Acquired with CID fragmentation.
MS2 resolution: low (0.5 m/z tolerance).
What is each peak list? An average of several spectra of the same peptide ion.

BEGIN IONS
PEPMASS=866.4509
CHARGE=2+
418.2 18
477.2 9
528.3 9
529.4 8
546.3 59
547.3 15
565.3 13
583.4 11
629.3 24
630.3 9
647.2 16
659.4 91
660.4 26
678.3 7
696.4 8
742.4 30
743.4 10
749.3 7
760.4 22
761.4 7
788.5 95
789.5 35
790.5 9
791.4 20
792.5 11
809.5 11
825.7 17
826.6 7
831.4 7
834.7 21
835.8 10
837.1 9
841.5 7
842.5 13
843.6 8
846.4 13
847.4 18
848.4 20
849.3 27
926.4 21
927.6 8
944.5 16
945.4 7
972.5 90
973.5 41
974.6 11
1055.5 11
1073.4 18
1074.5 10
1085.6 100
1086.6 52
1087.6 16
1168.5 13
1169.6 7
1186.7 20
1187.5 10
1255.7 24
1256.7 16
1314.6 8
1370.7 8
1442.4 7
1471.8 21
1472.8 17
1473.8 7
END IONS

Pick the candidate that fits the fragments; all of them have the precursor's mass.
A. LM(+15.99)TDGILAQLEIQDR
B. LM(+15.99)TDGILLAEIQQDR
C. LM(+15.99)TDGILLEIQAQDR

B (LM(+15.99)TDGILLAEIQQDR).

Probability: 0.99
Matched peaks: 418.2 [y3], 477.2 [b4], 528.3 [y4-H2O], 546.3 [y4], 547.3 [y4 M+1], 629.3 [b6-H2O], 630.3 [b6-H2O M+1], 647.2 [b6], 659.4 [y5], 660.4 [y5 M+1], 742.4 [b7-H2O], 743.4 [b7-H2O M+1], 760.4 [b7], 761.4 [b7 M+1], 788.5 [y6], 789.5 [y6 M+1], 841.5 [y7-H2O], 944.5 [b9], 945.4 [b9 M+1], 972.5 [y8], 973.5 [y8 M+1], 1055.5 [b10-H2O], 1085.6 [y9], 1086.6 [y9 M+1], 1186.7 [b11], 1187.5 [b11 M+1], 1255.7 [y11], 1256.7 [y11 M+1], 1314.6 [b12], 1370.7 [y12], 1471.8 [y13], 1472.8 [y13 M+1]